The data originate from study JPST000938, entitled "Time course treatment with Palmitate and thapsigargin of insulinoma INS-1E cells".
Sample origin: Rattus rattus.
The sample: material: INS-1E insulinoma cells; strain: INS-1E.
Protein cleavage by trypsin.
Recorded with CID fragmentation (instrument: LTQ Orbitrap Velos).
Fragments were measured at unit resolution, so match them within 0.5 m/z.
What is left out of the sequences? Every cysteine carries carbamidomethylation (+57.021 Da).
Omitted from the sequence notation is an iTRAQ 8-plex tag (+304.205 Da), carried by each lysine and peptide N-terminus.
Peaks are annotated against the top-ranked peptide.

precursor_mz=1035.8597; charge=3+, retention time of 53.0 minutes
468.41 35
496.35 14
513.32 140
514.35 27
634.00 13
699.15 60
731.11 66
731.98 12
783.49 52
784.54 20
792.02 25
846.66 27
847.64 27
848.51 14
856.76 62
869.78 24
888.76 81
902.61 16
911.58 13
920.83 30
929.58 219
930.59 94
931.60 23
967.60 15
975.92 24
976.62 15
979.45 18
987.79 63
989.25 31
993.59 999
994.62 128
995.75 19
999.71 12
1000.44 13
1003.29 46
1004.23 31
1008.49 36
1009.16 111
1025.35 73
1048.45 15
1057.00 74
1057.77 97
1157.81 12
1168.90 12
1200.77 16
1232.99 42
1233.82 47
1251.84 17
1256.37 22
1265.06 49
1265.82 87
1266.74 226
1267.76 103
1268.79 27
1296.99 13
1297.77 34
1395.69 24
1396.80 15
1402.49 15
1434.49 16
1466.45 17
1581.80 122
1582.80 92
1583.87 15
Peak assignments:
513.32 → y4
993.59 → y8
1266.74 → b8
1395.69 → b9 +E
1581.80 → b11 +AD
869.78 → b12^2 +R
1057.00 → b15^2 +M(+15.99)LD
514.35 → y4 13C
994.62 → y8 13C
1267.76 → b8 13C
1396.80 → b9 13C
1582.80 → b11 13C
First choice: RTTYLVLDEADRM(+15.99)LDM(+15.99)GFEPQIR - 90%
Mods: oxidation on M13 and oxidation on M16 | Chemical formula: C127[13C]7H217N36[15N]O43S2 | Theoretical neutral mass: 3104.5578 Da | Precursor error: -0.2 ppm | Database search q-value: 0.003 | Protein match: Probable ATP-dependent RNA helicase DDX5 (Ddx5, A0A8I6G4Y3) | Location: 243-265